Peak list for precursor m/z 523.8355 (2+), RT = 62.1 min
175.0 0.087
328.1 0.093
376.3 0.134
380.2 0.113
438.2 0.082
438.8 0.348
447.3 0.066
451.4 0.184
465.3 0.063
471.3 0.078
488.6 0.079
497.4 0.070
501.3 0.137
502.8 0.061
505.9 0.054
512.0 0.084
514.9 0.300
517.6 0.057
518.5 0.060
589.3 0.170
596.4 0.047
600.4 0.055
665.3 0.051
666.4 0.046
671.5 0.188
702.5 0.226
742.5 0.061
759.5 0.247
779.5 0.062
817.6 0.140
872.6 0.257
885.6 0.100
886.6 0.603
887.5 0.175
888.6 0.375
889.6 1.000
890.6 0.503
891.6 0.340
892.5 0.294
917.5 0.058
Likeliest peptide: [TMTpro]-AAAALGLR
Estimated probability: 0.99
Modified residues: a TMTpro tag on the N-terminus
Precursor error: -0.4 ppm
Intensity explained: 22%
Bonds covered: 6 of 7
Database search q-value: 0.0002
Organism: Streptomyces formicae
Neutral mass: 1045.656 Da
Matched peaks: [(600.4, "y6"), (671.5, "y7 +A"), (376.3, "b1 +[TMTpro]-A"), (447.3, "b2 +A"), (518.5, "b3 +A"), (702.5, "b5 +AL"), (759.5, "b6 +G"), (872.6, "b7 +L"), (742.5, "b6-NH3"), (514.9, "p-H2O++")]

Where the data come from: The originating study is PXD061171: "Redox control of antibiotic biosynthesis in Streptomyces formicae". The sample was obtained from Streptomyces formicae. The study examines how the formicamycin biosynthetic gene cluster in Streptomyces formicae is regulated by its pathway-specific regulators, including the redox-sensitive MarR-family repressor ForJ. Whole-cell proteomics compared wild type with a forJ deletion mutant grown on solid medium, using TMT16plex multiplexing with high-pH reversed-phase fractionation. Recorded for this sample: material: whole-cell biomass; medium: SFM agar; time: 5 days growth. Digestion enzyme: trypsin. Fragmentation was carried out by CID, with Orbitrap Eclipse as the instrument. Fragment masses are of low resolution, good to about 0.5 m/z.